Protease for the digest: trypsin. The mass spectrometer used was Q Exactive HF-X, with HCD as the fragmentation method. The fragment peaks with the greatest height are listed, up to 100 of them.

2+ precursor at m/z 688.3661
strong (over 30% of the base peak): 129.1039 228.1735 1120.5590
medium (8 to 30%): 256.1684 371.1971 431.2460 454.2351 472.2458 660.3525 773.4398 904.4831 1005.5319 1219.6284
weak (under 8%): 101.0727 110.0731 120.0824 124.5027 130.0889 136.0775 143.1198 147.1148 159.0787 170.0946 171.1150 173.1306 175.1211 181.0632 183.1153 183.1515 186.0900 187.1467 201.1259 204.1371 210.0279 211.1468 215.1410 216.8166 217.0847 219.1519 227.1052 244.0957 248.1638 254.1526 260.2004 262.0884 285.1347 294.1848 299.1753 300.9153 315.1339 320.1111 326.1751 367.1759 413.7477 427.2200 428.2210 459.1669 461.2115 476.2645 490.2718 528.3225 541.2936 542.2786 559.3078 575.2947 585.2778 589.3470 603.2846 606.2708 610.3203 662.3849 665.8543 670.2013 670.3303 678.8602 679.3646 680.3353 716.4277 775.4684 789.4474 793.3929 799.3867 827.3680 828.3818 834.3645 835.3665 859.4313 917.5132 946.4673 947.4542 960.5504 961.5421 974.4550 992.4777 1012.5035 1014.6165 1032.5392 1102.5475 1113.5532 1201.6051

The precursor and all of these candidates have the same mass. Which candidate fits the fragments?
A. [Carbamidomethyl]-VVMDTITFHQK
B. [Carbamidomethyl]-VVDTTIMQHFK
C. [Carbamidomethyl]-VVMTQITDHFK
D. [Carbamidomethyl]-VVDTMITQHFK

D, [Carbamidomethyl]-VVDTMITQHFK.

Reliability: probable
Ion assignments: y1+ at 147.1148; y2+ at 294.1848; y3+ at 431.2460; y4+ at 559.3078; y5+ at 660.3525; y6+ at 773.4398; y7+ at 904.4831; y8+ at 1005.5319; y9+ at 1120.5590; y10+ at 1219.6284; y10++ at 610.3203; b2+ at 256.1684; b3+ at 371.1971; b4+ at 472.2458; b5+ at 603.2846; y1-NH3+ at 130.0889; y4-H2O+ at 541.2936; y4-NH3+ at 542.2786; y9-H2O+ at 1102.5475; b4-H2O+ at 454.2351; b5-H2O+ at 585.2778; a1+ at 129.1039; a2+ at 228.1735; a5+ at 575.2947; prec-H2O++ at 679.3646; IT-CO internal at 187.1467; IT internal at 215.1410; DT internal at 217.0847; TQH internal at 367.1759; DTMI internal at 461.2115; Q immonium at 101.0727; H immonium at 110.0731; F immonium at 120.0824